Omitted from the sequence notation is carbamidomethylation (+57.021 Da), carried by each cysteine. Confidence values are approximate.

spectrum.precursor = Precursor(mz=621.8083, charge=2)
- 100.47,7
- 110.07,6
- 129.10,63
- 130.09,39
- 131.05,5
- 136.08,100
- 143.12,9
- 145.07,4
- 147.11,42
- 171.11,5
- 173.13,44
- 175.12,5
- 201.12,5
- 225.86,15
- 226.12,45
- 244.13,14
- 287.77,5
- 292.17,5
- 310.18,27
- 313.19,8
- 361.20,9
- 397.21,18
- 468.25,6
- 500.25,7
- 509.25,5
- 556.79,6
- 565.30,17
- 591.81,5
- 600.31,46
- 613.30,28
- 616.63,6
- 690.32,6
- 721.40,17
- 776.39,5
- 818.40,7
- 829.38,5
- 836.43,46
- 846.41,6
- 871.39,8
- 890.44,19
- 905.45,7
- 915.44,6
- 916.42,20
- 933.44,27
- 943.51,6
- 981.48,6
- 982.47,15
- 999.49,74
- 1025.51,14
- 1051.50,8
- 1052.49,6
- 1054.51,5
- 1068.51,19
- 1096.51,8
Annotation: 147.11 -> y1 | 310.18 -> y2 | 397.21 -> y3 | 468.25 -> y4 | 565.30 -> y5 | 721.40 -> y6 | 361.20 -> y6++ | 836.43 -> y7 | 999.49 -> y8 | 500.25 -> y8++ | 556.79 -> y9++ | 131.05 -> b1 | 244.13 -> b2 | 846.41 -> b7 | 933.44 -> b8 | 1096.51 -> b9 | 129.10 -> y1-H2O | 130.09 -> y1-NH3 | 292.17 -> y2-H2O | 981.48 -> y8-H2O | 982.47 -> y8-NH3 | 226.12 -> b2-H2O | 829.38 -> b7-NH3 | 915.44 -> b8-H2O | 916.42 -> b8-NH3 | 905.45 -> a8 | 1068.51 -> a9 | 613.30 -> precursor-NH3++ | 136.08 -> immonium Y
Candidates:
1. [+43.0058]-SLYDRPASYK | 90%
PTMs: carbamylation on the N-terminus | Formula: C55H83N15O18 | Calculated monoisotopic mass: 1241.6041 Da | Error: -1.6 ppm | Matched intensity: 73% | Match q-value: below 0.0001 | Protein match: Platelet-derived growth factor receptor alpha (Pdgfra, P26618) | Neutral mass: 1241.602 Da | Stretches of unproven order: none

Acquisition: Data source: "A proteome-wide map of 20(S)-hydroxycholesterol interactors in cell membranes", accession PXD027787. Sample from Mus musculus. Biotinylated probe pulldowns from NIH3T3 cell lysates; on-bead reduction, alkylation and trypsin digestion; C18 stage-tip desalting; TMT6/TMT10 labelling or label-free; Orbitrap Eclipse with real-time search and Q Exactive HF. Conditions of this sample: strain: NIH3T3; material: cell lysate; extract: biotinylated 20(S)-hydroxycholesterol probe pulldown. The proteins underwent trypsin digestion. Frag. method: HCD.